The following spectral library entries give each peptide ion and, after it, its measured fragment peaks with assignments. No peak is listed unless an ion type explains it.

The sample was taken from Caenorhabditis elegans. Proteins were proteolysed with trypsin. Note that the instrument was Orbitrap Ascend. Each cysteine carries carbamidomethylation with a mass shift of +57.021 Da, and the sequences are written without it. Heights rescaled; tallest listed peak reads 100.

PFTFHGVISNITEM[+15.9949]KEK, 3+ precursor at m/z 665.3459
110.072 17 <H immonium>
120.081 47 <F immonium>
129.102 59 <y1-H2O>
130.087 19 <y1-NH3>
147.113 23 <y1>
183.113 18 <internal-IS-H2O>
201.124 15 <internal-IS>
217.133 67 <a2>
245.128 29 <b2>
258.145 12 <y2-H2O>
329.182 26 <internal-NIT>
344.166 43 <b6++>
346.176 16 <b3>
391.192 14 <y6++>
393.699 37 <b7++>
450.243 17 <b8++>
487.285 13 <y4-CH4SO>
493.760 11 <b9++>
541.775 15 <b10-H2O++>
542.273 25 <b10-NH3++>
548.272 19 <y9++>
550.779 23 <b10++>
551.284 25 <y4>
607.323 11 <b11++>
630.305 17 <b5>
632.990 14 <y16+++>
644.007 38 <precursor-CH4SO+++>
659.335 61 <precursor-H2O+++>
659.668 82 <precursor-NH3+++>
680.328 23 <y5>
682.858 23 <y12++>
687.326 21 <b6>
717.376 31 <y6-CH4SO>
751.388 37 <y13++>
781.374 100 <y6>
786.390 43 <b7>
824.924 22 <y14++>
875.445 82 <y15++>
894.459 19 <y7>
899.475 21 <b8>
916.983 13 <y16-CH4SO++>
948.977 27 <y16++>
986.506 13 <b9>
1008.504 15 <y8>
1031.536 14 <y9-CH4SO>
1082.544 11 <b10-H2O>
1095.540 38 <y9>
1100.552 47 <b10>
1208.623 15 <y10>
1213.632 12 <b11>
1364.708 18 <y12>
Confidence: 90%